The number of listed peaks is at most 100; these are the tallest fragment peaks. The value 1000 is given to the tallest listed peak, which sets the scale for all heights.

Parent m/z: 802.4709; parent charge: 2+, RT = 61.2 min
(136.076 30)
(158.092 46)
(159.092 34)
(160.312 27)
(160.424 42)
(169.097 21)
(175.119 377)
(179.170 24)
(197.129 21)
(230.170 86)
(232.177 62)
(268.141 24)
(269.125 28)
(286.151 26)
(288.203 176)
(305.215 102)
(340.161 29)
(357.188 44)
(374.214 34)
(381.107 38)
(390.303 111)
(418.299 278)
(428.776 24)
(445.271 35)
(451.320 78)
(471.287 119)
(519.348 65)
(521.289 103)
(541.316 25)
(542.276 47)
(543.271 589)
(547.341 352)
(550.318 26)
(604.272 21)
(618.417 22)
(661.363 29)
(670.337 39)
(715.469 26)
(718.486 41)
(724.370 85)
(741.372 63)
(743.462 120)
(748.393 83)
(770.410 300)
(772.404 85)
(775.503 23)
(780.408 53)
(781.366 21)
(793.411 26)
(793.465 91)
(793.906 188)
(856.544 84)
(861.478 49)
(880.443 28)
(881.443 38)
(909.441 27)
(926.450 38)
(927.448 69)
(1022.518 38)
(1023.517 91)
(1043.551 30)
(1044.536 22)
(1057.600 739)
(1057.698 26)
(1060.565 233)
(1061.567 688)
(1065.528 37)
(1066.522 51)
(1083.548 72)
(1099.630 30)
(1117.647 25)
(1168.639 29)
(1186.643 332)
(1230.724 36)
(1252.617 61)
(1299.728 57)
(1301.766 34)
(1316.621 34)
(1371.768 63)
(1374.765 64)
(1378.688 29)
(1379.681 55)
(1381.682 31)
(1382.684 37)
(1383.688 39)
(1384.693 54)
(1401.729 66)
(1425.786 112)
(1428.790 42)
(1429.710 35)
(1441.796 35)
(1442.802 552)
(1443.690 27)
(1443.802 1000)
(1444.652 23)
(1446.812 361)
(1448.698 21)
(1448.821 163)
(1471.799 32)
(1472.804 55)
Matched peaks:
y1+: 175.119
y3+: 374.214
y6+: 661.363
y7+: 748.393
y8+: 861.478
y10+: 1057.600
y11+: 1186.643
b1+: 418.299
b2+: 547.341
b4+: 743.462
b5+: 856.544
b8+: 1117.647
b9+: 1230.724
b10+: 1301.766
y1-NH3+: 158.092
y2-NH3+: 286.151
y3-NH3+: 357.188
y11-H2O+: 1168.639
b8-H2O+: 1099.630
a1+: 390.303
a2+: 519.348
a4+: 715.469
precursor-H2O++: 793.465
tag ion: 305.215
Leading candidate: (tmtpro)-LEPVLSSSLAQR (99%)
Modified residues: a TMTpro tag on the N-terminus
Formula: C64[13C]7H123N17[15N]2O22
Precursor mass error: +0.4 ppm
Explained intensity: 30%
Cleavages seen: 9 of 11
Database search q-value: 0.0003
Stretches of unproven order: P3-V4

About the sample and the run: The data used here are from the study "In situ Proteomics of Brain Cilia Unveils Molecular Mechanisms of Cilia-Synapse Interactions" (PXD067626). This one is from Mus musculus. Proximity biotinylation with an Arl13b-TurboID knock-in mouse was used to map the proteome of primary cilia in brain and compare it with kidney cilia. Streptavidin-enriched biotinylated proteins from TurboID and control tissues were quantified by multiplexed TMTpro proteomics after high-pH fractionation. Sample conditions: extract: streptavidin-enriched biotinylated proteins; fraction: fraction 7. Proteins were cut into peptides with trypsin. Precursors were fragmented using HCD.